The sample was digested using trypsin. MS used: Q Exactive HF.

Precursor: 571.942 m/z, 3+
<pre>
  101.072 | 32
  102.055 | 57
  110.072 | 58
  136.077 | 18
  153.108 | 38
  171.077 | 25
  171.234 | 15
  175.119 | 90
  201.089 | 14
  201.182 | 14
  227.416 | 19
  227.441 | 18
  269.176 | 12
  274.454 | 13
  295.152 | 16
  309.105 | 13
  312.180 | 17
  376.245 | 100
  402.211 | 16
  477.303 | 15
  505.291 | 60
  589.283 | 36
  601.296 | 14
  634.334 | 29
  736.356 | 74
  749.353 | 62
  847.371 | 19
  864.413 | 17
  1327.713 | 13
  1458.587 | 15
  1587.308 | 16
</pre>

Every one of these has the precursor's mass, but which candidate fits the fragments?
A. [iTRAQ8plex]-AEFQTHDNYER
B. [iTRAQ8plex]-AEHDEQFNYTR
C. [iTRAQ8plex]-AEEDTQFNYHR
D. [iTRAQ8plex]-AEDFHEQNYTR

Answer C: [iTRAQ8plex]-AEEDTQFNYHR. Matched b and y ions per candidate: 3 for A, 3 for B, 9 for C and 3 for D.

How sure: confident, 99%
Peak identities: {"y1": 175.119, "y2": 312.180, "y4": 589.283, "y5": 736.356, "y6": 864.413, "b1": 376.245, "b2": 505.291, "b3": 634.334, "b4": 749.353, "y2-NH3": 295.152, "y6-NH3": 847.371, "a2": 477.303, "Q immonium": 101.072, "E immonium": 102.055, "H immonium": 110.072, "Y immonium": 136.077}